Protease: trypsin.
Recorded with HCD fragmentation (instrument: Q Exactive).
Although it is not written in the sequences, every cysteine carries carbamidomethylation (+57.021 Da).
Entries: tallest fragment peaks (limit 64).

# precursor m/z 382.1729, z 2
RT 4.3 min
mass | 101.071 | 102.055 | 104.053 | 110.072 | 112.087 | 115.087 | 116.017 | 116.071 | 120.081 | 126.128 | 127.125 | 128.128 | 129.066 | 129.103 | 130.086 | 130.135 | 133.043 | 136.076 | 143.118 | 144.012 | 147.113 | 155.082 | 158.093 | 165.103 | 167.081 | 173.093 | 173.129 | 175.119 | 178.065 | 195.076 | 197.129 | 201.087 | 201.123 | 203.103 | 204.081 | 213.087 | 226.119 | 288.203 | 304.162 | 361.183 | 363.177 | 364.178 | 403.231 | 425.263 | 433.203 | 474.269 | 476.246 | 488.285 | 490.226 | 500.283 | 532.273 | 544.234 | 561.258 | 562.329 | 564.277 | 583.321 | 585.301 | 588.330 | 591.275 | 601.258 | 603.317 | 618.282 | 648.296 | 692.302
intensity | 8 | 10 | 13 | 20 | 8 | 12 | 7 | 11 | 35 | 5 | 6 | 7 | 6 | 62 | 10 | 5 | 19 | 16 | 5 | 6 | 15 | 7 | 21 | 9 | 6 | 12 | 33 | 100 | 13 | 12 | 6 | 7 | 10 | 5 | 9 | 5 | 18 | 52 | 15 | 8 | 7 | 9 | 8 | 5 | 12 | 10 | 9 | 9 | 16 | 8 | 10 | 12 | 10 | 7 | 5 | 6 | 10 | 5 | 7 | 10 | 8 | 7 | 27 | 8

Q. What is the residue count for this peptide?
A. 7 residues long.

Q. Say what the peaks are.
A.
102.055 imm E
104.053 imm M
112.087 imm R-NH3
158.093 y1-NH3
175.119 y1
304.162 y2
361.183 y3
490.226 y4
544.234 y5-NH3
561.258 y5
692.302 y6

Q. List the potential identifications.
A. AMAEGER, confident